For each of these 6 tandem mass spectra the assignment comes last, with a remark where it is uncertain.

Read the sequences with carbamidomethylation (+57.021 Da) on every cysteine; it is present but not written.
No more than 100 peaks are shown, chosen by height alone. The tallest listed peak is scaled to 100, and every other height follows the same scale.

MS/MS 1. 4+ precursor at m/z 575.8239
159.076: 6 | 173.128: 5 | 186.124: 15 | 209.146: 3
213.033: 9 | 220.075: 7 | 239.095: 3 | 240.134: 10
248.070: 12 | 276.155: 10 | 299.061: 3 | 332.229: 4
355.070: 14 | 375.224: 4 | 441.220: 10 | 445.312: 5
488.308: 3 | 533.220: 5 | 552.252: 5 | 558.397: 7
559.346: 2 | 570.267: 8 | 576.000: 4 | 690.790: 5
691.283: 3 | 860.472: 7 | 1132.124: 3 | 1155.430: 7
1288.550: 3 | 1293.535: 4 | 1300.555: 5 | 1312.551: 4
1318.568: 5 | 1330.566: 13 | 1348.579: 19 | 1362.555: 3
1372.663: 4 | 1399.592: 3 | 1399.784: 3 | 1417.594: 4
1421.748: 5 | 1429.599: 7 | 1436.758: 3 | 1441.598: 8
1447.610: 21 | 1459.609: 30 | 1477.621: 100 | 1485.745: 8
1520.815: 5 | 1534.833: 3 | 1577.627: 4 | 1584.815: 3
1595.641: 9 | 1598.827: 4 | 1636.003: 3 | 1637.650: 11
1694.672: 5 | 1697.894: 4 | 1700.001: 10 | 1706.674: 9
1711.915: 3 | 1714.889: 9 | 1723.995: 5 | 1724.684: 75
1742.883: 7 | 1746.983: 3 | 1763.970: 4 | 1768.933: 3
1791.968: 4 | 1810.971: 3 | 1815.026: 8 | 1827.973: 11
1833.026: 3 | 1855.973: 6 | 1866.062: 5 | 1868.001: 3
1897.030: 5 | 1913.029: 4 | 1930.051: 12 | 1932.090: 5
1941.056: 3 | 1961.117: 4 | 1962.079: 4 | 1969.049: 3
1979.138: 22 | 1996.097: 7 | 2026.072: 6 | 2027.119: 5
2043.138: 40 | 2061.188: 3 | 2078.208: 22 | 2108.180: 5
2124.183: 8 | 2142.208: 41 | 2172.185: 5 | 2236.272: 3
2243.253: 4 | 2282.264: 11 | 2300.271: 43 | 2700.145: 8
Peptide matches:
* GTVLDDSRARGKPM(+15.99)ELIIGKK (prob. 98%)
Bonds covered: 10 of 20
Matched peaks:
precursor: 2300.271
y19: 2142.208
y18: 2043.138
y19-CH4SO: 2078.208
y18-CH4SO: 1979.138
y17: 1930.051
a17: 1827.973
y15: 1700.001
b3-H2O: 240.134
a16: 1714.889
y19-H2O: 2124.183
y16: 1815.026
b16: 1742.883
y5: 558.397
b17: 1855.973
b19: 2026.072
b2: 159.076
y4: 445.312
y17-CH4SO: 1866.062
b19-CH4SO: 1962.079
b17-CH4SO: 1791.968
y3: 332.229
y20: 2243.253
y17-NH3: 1913.029
y15-CH4SO: 1636.003
a18: 1941.056
b18: 1969.049
b14-CH4SO: 1436.758

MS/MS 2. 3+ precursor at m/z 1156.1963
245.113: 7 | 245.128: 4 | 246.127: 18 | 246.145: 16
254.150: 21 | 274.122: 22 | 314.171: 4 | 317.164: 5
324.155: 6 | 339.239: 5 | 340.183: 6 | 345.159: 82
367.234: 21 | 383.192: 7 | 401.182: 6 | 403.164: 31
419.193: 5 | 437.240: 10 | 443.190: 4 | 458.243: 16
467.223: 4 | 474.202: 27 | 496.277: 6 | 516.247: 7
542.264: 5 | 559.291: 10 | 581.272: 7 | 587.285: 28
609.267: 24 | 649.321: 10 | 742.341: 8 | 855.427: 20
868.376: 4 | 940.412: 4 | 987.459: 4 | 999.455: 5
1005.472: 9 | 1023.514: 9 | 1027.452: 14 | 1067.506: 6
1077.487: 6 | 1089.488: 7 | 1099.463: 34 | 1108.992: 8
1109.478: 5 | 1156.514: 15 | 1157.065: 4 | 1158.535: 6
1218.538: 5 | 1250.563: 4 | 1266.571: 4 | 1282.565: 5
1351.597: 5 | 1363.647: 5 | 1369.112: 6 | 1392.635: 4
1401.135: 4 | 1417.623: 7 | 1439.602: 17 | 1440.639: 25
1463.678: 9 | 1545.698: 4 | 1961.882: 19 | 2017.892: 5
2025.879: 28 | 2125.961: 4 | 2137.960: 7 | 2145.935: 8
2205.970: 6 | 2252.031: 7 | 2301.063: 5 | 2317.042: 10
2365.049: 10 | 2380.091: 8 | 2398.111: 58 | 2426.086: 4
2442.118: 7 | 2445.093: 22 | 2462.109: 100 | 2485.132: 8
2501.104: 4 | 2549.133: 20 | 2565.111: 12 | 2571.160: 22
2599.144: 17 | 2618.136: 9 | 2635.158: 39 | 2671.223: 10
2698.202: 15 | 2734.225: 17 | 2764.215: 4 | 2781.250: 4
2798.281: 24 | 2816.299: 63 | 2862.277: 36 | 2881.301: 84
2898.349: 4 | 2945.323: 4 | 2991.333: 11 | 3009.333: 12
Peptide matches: no peptide assigned

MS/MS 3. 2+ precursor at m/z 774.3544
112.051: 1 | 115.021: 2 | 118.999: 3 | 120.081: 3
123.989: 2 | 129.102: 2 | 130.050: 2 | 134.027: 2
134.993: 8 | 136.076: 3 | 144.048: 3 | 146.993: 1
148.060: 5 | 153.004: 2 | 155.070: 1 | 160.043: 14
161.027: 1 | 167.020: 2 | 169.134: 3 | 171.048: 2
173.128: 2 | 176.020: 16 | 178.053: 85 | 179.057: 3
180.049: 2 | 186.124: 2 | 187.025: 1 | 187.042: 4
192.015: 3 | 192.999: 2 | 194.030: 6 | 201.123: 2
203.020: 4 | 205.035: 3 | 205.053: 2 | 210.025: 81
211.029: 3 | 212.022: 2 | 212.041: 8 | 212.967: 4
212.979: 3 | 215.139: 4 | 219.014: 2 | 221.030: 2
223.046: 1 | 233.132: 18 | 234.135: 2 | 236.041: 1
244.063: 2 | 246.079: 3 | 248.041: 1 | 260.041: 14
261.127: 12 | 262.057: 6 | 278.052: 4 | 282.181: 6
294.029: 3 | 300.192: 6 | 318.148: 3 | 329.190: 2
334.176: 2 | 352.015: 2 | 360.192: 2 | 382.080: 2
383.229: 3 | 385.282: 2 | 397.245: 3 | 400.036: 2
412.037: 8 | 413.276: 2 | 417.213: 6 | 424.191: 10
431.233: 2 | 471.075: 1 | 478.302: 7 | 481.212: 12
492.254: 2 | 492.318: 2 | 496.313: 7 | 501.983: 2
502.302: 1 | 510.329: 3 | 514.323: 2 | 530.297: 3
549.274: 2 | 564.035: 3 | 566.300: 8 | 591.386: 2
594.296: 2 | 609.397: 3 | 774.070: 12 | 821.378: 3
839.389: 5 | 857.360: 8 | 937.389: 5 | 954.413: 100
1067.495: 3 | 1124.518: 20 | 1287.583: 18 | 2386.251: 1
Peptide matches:
* M(+15.99)LYGLPPFYCRD (prob. 99%)
Bonds covered: 5 of 11
Matched peaks:
y7: 954.413
y9: 1124.518
a2: 233.132
y10: 1287.583
b2: 261.127
b4: 481.212
b3: 424.191
a5: 566.300
y6: 857.360
b4-CH4SO: 417.213
y7-NH3: 937.389
internal PPFYCR: 821.378
b5-CH4SO: 530.297
immonium Y: 136.076
y8: 1067.495
immonium F: 120.081
b5: 594.296
internal LYG: 334.176
b3-CH4SO: 360.192
a2 13C: 234.135

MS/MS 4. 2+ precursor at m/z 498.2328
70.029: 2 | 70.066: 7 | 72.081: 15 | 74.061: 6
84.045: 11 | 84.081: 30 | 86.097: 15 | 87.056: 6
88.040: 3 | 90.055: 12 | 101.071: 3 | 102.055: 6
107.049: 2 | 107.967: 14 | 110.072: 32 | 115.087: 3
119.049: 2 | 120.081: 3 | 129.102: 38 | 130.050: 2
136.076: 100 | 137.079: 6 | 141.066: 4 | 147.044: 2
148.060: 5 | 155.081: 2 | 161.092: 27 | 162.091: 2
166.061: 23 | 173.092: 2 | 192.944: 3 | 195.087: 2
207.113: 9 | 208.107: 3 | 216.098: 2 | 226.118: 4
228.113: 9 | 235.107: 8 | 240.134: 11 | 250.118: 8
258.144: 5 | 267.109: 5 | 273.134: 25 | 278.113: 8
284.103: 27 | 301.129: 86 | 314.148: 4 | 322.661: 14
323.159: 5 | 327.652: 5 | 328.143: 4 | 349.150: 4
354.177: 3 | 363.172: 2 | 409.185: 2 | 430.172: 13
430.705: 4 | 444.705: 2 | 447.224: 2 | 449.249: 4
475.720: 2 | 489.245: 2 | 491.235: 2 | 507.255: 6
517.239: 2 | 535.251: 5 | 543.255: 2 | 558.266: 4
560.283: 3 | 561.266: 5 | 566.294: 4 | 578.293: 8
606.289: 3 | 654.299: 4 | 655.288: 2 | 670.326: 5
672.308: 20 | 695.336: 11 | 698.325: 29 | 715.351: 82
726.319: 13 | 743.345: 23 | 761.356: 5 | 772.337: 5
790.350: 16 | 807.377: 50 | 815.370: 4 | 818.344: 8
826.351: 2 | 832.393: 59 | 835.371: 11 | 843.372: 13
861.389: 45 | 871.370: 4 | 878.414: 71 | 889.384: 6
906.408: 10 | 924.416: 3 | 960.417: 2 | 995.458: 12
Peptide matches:
* YHEKNYAA (prob. 99%)
Bonds covered: 7 of 7
Matched peaks:
immonium Y: 136.076
b2: 301.129
a7: 878.414
y7: 832.393
a6: 807.377
immonium H: 110.072
immonium K-NH3: 84.081
y2: 161.092
a2: 273.134
b5: 672.308
b3: 430.172
precursor: 995.458
y1: 90.055
immonium E-H2O: 84.045
b6: 835.371
y6: 695.336
b7: 906.408
b6-NH3: 818.344
immonium N: 87.056
immonium Y 13C: 137.079
immonium E: 102.055
b7-NH3: 889.384
b5-H2O++: 327.652
internal EKNY: 535.251
y5: 566.294
b4: 558.266
b5-H2O: 654.299
y7-NH3: 815.370
internal NYA: 349.150
b5-NH3++: 328.143
b5-NH3: 655.288
b6-H2O++: 409.185
b7-H2O++: 444.705

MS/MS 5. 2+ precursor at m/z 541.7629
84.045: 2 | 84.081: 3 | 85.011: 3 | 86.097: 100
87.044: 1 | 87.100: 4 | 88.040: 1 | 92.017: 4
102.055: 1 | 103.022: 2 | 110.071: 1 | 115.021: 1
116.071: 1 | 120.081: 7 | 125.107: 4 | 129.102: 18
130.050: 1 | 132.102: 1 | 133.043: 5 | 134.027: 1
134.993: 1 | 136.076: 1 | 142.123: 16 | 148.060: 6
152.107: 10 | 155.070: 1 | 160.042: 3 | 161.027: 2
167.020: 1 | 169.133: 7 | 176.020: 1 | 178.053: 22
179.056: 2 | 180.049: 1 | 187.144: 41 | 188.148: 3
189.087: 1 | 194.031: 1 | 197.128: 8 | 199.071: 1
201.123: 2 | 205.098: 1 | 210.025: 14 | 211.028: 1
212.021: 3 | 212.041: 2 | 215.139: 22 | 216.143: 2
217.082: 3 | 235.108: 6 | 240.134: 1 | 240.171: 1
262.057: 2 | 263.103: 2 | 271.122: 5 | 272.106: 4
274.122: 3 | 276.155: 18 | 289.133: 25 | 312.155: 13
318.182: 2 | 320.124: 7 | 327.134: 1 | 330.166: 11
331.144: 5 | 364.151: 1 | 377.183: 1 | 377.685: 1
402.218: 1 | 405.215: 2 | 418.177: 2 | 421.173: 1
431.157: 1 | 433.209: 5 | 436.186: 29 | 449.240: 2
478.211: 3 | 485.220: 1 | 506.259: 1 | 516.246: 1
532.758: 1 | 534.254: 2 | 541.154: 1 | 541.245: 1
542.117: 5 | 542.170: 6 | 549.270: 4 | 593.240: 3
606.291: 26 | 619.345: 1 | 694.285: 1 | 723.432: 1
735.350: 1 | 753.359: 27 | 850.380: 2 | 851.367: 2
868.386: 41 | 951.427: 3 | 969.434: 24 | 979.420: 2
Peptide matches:
* LTDFGLCKE (prob. 98%)
Bonds covered: 8 of 8
Matched peaks:
immonium L/I: 86.097
a2: 187.144
y7: 868.386
y3: 436.186
y6: 753.359
y5: 606.291
internal CK: 289.133
y8: 969.434
b2: 215.139
y2: 276.155
b3-H2O: 312.155
b3: 330.166
b2-H2O: 197.128
immonium F: 120.081
internal DFG: 320.124
y1: 148.060
internal DF-CO: 235.108
immonium C(cam): 133.043
internal DFGL: 433.209
internal GLC: 331.144
y4: 549.270
immonium L/I 13C: 87.100
internal TD: 217.082
immonium K-NH3: 84.081
internal LC: 274.122
internal FGLC: 478.211
y8-H2O: 951.427
a2 13C: 188.148
b5: 534.254
y7-NH3: 851.367
internal DF: 263.103
y7-H2O: 850.380
internal FGL: 318.182
immonium E-H2O: 84.045
b2 13C: 216.143
y3-H2O: 418.177
a5: 506.259
internal TDFG: 421.173
precursor-H2O++: 532.758
b5-H2O: 516.246
y8++: 485.220
y1-H2O: 130.050
immonium E: 102.055
internal LCK: 402.218
y6-H2O: 735.350
internal TDF: 364.151
internal TD-CO: 189.087
y6++: 377.183
internal FG: 205.098
immonium D: 88.040
internal TD-H2O: 199.071

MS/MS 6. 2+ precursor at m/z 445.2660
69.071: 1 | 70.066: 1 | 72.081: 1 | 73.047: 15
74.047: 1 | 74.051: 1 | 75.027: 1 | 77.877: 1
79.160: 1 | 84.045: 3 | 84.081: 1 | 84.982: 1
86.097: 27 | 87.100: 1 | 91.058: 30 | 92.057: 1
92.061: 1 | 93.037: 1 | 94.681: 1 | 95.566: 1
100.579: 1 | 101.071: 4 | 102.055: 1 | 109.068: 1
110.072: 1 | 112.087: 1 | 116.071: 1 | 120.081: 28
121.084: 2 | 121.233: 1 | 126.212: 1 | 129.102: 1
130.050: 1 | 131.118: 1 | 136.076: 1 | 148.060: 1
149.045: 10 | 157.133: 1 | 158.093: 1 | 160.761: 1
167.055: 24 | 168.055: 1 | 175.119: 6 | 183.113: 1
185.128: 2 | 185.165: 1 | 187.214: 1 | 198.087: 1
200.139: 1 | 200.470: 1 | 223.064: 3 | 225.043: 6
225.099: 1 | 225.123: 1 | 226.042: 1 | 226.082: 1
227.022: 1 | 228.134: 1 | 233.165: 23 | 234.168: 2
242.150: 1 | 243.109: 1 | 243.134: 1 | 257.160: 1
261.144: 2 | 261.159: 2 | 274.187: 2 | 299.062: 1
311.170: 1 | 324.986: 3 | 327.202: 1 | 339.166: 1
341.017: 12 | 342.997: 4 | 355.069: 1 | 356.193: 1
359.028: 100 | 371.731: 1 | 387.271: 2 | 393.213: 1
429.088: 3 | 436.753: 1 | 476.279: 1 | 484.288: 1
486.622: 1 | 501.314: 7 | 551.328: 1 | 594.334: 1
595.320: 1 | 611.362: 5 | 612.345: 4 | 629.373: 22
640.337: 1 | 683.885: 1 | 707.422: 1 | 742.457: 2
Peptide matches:
* FIQNLVR (prob. 99%)
Bonds covered: 6 of 6
Matched peaks:
immonium F: 120.081
immonium L/I: 86.097
a2: 233.165
y5: 629.373
y4: 501.314
y1: 175.119
y5-NH3: 612.345
immonium Q: 101.071
immonium Q-NH3: 84.045
a2 13C: 234.168
b2: 261.159
y2: 274.187
immonium F 13C: 121.084
y3: 387.271
y6: 742.457
internal IQN: 356.193
immonium V: 72.081
immonium L/I 13C: 87.100
y2-NH3: 257.160
y4-NH3: 484.288
internal NLV: 327.202
y1-NH3: 158.093
y6++: 371.731
precursor-NH3++: 436.753
immonium R-NH3: 112.087

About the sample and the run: Species of origin: Homo sapiens. The protease here was Glu-C. Tandem mass spectra were obtained on Q Exactive. The peak lists were processed by MaxQuant, which moves fragments of known charge to their 1+ m/z.